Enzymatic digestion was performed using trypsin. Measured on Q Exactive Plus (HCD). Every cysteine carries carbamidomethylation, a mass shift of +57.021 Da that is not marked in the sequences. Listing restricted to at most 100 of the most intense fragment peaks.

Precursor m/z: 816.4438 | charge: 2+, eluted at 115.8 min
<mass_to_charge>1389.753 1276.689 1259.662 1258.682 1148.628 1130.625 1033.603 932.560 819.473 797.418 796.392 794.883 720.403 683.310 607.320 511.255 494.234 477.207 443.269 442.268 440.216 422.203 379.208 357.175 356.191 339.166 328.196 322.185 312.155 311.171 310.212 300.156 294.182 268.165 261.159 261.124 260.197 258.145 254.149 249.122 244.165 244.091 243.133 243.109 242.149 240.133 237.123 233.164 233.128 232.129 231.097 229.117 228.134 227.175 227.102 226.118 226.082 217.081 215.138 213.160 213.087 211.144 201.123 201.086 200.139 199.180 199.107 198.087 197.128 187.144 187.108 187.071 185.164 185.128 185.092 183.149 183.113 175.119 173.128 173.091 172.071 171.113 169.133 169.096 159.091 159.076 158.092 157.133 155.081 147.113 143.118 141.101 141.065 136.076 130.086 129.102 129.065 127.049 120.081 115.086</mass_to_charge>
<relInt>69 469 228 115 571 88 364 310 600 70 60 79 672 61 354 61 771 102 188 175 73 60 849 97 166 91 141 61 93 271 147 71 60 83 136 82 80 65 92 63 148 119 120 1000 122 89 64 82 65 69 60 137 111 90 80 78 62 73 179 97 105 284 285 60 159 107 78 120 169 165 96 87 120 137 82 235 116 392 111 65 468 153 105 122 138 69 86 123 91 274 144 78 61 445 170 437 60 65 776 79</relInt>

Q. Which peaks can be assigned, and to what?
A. y(1) at 175.119 | y(2) at 322.185 | y(3) at 379.208 | y(4) at 494.234 | y(5) at 607.320 | y(6) at 720.403 | y(7) at 819.473 | y(8) at 932.560 | y(9) at 1033.603 | y(10) at 1148.628 | y(11) at 1276.689 | b(2) at 172.071 | b(3) at 243.109 | b(4) at 356.191 | y(1)-17 at 158.092 | y(4)-17 at 477.207 | y(10)-18 at 1130.625 | y(11)-18 at 1258.682 | y(11)-17 at 1259.662 | b(3)-17 at 226.082 | b(4)-17 at 339.166 | a(4) at 328.196 | int(AL-28) at 157.133 | int(AL) at 185.128 | int(LV-28) at 185.164 | int(TL-28) at 187.144 | int(TL-18) at 197.128 | int(LI-28) at 199.180 | int(ID-28) at 201.123 | int(LV) at 213.160 | int(TL) at 215.138 | int(DT) at 217.081 | int(LI) at 227.175 | int(ID) at 229.117 | int(LQ) at 242.149 | int(QD) at 244.091 | int(LQD) at 357.175 | immonium F at 120.081

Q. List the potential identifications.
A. {"GNALQDTLVLIDGFR": "near certain, 99%"}

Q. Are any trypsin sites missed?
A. Zero missed sites.

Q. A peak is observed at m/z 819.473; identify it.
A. mz=819.473; ion=y(7); description=the last 7 residues (VLIDGFR), charge 1+